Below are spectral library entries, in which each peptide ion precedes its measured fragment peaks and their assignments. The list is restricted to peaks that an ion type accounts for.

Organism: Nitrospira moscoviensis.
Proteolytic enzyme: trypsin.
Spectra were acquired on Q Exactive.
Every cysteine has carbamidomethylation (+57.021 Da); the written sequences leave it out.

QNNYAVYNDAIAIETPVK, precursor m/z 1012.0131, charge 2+
147.113	273	y1
169.133	269	PV-28 internal
185.128	101	AI internal
197.129	208	PV internal
225.099	354	b2-18
226.083	443	b2-17
229.094	176	NN internal
243.109	661	b2
250.119	190	NY-28 internal
278.112	214	NY internal
301.115	127	NDA internal
339.142	266	b3-18
340.125	969	b3-17
343.234	958	y3
349.152	218	NYA internal
357.153	539	b3
371.194	121	DAIA internal
392.158	213	NNY internal
393.144	144	YND internal
414.200	134	NDAI internal
426.272	111	y4-18
444.282	662	y4
463.193	101	NNYA internal
464.179	219	YNDA internal
492.220	136	a4
502.208	171	b4-18
503.189	999	b4-17
520.213	225	b4
555.317	143	y5-18
573.241	342	b5-18
573.329	344	y5
574.230	558	b5-17
591.255	110	b5
672.316	110	b6-18
673.301	153	b6-17
686.413	280	y6
757.445	499	y7
870.536	139	y8
941.572	214	y9
1056.592	188	y10
1170.632	290	y11
1333.700	590	y12
1432.771	387	y13
1503.798	328	y14
Estimated probability: 99%

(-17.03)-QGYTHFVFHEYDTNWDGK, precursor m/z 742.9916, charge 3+
159.092	539	imm. W
186.124	267	y2-18
187.108	119	y2-17
204.135	999	y2
319.163	338	y3
384.205	150	HFV internal
505.240	223	y4
531.275	107	HFVF internal
542.238	342	b9-17^2
545.202	96	HEYD internal
550.755	141	b9^2
552.227	124	b5-18
570.231	619	b5
689.310	161	a6
717.301	554	b6
720.333	169	y6
788.380	95	a7
816.369	715	b7
835.363	224	y7
935.445	141	a8
963.438	566	b8
998.423	301	y8
1127.474	169	y9
Estimated probability: 99%

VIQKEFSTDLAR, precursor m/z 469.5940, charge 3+
101.072	88	imm. Q
102.056	109	imm. E
112.088	68	imm. R-17
120.081	999	imm. F
157.109	38	y1-18
157.134	94	LA-28 internal
158.092	53	y1-17
175.119	493	y1
185.130	87	LA internal
185.165	520	a2
213.160	105	b2
229.132	42	y2-17
242.151	51	IQ internal
246.158	65	y2
359.241	226	y3
474.270	127	y4
575.315	118	y5
588.805	64	y10-18^2
589.299	40	y10-17^2
662.348	151	y6
809.416	161	y7
938.460	152	y8
1066.559	56	y9
Estimated probability: 99%

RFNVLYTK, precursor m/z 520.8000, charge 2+
72.082	413	imm. V
74.061	189	imm. T
84.082	585	imm. K-17
86.097	999	imm. L/I
120.081	172	imm. F
129.103	823	y1-18
130.087	377	y1-17
136.076	806	imm. Y
147.113	478	y1
230.150	131	y2-18
248.161	233	y2
411.225	100	y3
489.291	95	a4
517.291	287	b4
602.380	136	a5
630.373	378	b5
765.442	172	a6
793.439	118	b6
Estimated probability: 98%

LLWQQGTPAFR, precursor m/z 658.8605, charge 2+
101.072	184	imm. Q
112.088	48	imm. R-17
120.081	881	imm. F
141.103	92	PA-28 internal
158.093	56	y1-17
159.092	999	imm. W
169.098	61	PA internal
175.120	315	y1
186.088	43	QG internal
199.181	297	a2
227.175	119	b2
272.175	86	LW-28 internal
300.171	41	LW internal
315.145	162	WQ internal
322.188	55	y2
413.251	44	b3
443.732	43	y8-18^2
473.247	52	y4-17
490.279	297	y4
648.350	366	y6
759.378	81	y7-17
776.407	382	y7
887.439	188	y8-17
904.465	240	y8
1090.550	147	y9
Estimated probability: 99%